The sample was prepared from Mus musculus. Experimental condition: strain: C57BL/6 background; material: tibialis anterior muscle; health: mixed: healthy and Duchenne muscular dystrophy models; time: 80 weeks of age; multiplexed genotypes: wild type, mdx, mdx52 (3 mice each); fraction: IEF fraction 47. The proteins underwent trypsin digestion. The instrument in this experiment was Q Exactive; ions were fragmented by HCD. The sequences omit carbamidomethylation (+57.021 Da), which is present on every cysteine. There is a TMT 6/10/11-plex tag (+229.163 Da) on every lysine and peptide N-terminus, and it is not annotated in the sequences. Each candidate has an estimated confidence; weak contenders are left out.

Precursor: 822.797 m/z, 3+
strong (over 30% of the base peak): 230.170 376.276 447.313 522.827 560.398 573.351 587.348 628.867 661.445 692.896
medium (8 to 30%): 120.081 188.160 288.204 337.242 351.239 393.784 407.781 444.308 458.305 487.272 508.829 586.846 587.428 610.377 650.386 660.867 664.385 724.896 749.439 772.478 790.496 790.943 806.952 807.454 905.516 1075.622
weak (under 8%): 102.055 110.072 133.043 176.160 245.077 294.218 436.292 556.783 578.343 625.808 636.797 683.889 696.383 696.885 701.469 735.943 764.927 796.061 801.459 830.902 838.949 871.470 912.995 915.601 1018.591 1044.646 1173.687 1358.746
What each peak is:
m/z 376.276: y1
m/z 447.313: y2
m/z 560.398: y3
m/z 661.445: y4
m/z 905.516: y6
m/z 1018.591: y7
m/z 1075.622: y8
m/z 587.428: b1
m/z 294.218: b1^2
m/z 701.469: b2
m/z 351.239: b2^2
m/z 407.781: b3^2
m/z 915.601: b4
m/z 458.305: b4^2
m/z 1044.646: b5
m/z 522.827: b5^2
m/z 1173.687: b6
m/z 587.348: b6^2
m/z 660.867: b7^2
m/z 696.383: b8^2
m/z 724.896: b9^2
m/z 838.949: b11^2
m/z 772.478: y5-H2O
m/z 1358.746: y11-CH4SO
m/z 578.343: b6-H2O^2
m/z 801.459: p-CH4SO^3
m/z 245.077: internal-DE
m/z 102.055: Imm-E
m/z 230.170: intact tag
m/z 696.885: b8^2 isotope
Sequence: KNLTEEM[Oxidation]AGLDETIAK [almost certain]
PTMs: oxidation on M7; Backbone bonds with an ion: 15 of 15; Neutral mass: 2465.369 Da; Peptide ends: one end was not made by the enzyme; Stretches of unproven order: none